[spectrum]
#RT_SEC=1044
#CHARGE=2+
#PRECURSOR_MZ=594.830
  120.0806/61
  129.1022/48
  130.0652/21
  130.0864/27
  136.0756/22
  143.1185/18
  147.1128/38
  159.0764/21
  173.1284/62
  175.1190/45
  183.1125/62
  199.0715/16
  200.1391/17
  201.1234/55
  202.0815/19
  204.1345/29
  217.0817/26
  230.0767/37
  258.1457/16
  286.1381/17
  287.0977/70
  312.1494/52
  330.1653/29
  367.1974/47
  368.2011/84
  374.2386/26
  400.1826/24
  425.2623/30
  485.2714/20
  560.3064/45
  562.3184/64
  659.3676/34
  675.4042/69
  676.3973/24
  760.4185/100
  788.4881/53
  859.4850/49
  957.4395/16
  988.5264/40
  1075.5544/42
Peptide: LSEVTVE(+57.02)NLK, fairly confident
Mods: carbamidomethylation on E7 | Monoisotopic mass: 1187.6398 Da | Explained intensity: 51% | Cleavages seen: 8 of 9 | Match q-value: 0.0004 | Neutral mass: 1187.645 Da | Residues the ladder does not order: N8-L9
Marked peaks: y1 at 147.11; y3 at 374.24; y4 at 560.31; y5 at 659.37; y6 at 760.42; y7 at 859.49; y8 at 988.53; y9 at 1075.55; b2 at 201.12; b3 at 330.17; y1-18 at 129.10; y1-17 at 130.09; b2-18 at 183.11; b3-18 at 312.15; a2 at 173.13; SE-18 internal at 199.07; SE internal at 217.08; VE(+57.02)-28 internal at 258.15; VE(+57.02) internal at 286.14; VE(+57.02)N internal at 400.18

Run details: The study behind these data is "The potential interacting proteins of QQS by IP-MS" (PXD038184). Sample organism: Arabidopsis thaliana. Experimental condition: material: anthers; time: flower stage 12-15; extract: immunoprecipitate. Digestion protease: trypsin. Fragmentation: HCD; instrument: LTQ.